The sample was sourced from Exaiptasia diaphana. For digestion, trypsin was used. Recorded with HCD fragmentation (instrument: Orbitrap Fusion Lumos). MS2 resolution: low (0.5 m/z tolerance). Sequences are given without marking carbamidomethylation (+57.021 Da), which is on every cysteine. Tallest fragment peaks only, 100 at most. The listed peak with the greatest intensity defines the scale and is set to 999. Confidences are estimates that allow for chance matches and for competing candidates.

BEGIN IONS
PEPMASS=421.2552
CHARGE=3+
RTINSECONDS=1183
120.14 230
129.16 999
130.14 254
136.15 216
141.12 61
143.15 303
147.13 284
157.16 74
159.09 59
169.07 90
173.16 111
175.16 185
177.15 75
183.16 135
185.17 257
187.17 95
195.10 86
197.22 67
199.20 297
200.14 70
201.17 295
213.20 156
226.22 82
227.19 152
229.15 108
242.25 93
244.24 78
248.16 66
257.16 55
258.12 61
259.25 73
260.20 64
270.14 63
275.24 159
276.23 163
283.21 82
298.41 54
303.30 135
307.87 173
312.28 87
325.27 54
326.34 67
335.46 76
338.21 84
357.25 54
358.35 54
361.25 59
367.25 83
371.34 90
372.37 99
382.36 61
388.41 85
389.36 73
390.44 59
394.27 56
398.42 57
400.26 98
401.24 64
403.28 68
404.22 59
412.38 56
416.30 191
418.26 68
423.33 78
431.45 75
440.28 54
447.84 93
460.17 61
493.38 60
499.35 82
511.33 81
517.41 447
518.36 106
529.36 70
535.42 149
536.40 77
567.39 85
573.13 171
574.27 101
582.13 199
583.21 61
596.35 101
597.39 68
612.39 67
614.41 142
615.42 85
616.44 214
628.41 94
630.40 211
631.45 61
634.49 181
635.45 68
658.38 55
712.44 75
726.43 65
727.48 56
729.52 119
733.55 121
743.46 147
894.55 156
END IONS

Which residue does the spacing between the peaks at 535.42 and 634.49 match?
The gap is 99.07, which matches valine (V), residue mass 99.07.

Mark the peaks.
147.13: y1 +K
275.24: y2 +K
535.42: y4 +LF
634.49: y5 +V
733.55: y6 +V
367.25: y6(2+)
431.45: y7(2+) +K
582.13: y10(2+) +EGD
229.15: b2 +VE
529.36: b5 +GDK
628.41: b6 +V
129.16: y1-H2O
201.17: a2 or b4(2+)
517.41: y9(2+) or y4-H2O
120.14: F immonium
635.45: y5+i

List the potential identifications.
* VEGDKVVLFKK: 0.99

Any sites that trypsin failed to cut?
Yes, 2; the enzyme did not cut after K5 and K10.

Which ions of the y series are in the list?
y1, y2, y4, y5, y6, y7 and y10.

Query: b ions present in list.
b2, b5 and b6.

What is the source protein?
Protein disulfide-isomerase (A0A913X8F3), residues 194 to 204.